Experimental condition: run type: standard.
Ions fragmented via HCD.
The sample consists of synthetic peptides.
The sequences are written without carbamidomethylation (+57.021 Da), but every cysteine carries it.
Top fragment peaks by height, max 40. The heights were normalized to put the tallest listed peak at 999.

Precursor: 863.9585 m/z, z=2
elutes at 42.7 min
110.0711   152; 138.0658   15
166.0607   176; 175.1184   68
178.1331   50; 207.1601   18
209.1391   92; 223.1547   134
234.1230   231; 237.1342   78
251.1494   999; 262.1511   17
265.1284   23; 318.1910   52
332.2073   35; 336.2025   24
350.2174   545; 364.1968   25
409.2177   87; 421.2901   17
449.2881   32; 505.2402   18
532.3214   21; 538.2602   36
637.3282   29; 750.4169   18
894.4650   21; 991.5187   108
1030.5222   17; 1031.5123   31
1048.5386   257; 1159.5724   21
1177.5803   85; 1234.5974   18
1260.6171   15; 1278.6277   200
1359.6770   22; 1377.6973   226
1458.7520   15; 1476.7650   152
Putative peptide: LHVVTEGPGSLVEFSR
Reliability: near certain, 99%
PTMs: none
Error: -1.5 ppm
Intensity explained: 85%
Stretches of unproven order: L1-H2, G9-S10
Interpreted peaks:
- 251.1494: b2
- 350.2174: b3
- 1048.5386: y10
- 1377.6973: y13
- 1278.6277: y12
- 110.0711: immonium H
- 1476.7650: y14
- 223.1547: a2
- 991.5187: y9
- 209.1391: int HV-CO
- 409.2177: y3
- 1177.5803: y11
- 237.1342: int HV
- 175.1184: y1
- 538.2602: y4
- 332.2073: b3-H2O
- 449.2881: b4
- 1031.5123: y10-NH3
- 637.3282: y5
- 336.2025: int HVV
- 1359.6770: y13-H2O
- 532.3214: b5-H2O
- 894.4650: y8
- 1159.5724: y11-H2O
- 750.4169: y6
- 421.2901: a4
- 1030.5222: y10-H2O
- 262.1511: y2
- 1260.6171: y12-H2O
- 1458.7520: y14-H2O